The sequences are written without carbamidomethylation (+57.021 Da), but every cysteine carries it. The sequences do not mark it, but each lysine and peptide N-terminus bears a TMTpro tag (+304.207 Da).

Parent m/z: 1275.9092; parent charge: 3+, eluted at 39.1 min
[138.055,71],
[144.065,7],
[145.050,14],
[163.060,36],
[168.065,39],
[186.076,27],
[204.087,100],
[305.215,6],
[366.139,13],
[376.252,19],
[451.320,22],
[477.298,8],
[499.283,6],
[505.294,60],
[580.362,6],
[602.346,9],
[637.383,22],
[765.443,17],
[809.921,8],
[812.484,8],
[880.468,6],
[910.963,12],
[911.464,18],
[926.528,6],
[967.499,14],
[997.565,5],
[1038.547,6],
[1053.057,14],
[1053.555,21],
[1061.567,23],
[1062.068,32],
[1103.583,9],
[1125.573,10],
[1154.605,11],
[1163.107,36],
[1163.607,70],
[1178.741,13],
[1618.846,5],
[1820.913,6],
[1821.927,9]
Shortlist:
1. AEPPLN(+1702.58)ASASDQGEK picked at isotope +1 (prob. 0.90)
PTMs: an N-glycan of composition HexNAc2Hex8 on N6; Formula: C142[13C]14H256N22[15N]4O82; Matched intensity: 78%; Source protein: Hypoxia up-regulated protein 1 (HYOU1, Q9Y4L1)
Fragment assignments:
* 204.09 = HexNAc oxonium
* 138.06 = HexNAc fragment oxonium
* 1163.61 = Y1^2 13C
* 505.29 = b2
* 168.07 = HexNAc-2H2O oxonium
* 1163.11 = Y1^2
* 1062.07 = Y0^2 13C
* 186.08 = HexNAc-H2O oxonium
* 1061.57 = Y0^2
* 451.32 = y1
* 637.38 = y3
* 376.25 = b1
* 765.44 = y4
* 967.50 = y6
* 366.14 = HexHexNAc oxonium
* 1125.57 = y8
* 602.35 = b3
* 812.48 = b5
* 477.30 = a2
* 144.07 = HexNAc fragment oxonium
* 880.47 = y5
* 305.22 = tag ion
* 1038.55 = y7
* 580.36 = y2
* 926.53 = b6
* 997.57 = b7

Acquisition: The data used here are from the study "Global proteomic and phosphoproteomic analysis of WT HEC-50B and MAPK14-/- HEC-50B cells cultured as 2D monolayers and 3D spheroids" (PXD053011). Species of origin: Homo sapiens. Sample details: strain: HEC-50B; material: cells; time: 12 days culture; extract: phosphopeptides (Fe-NTA enrichment); mixed conditions: wild type and MAPK14 knockout, 2D monolayer and 3D spheroid; fraction: 1. Enzyme: trypsin. Peptides were fragmented with HCD and the spectra were recorded on Orbitrap Exploris 480.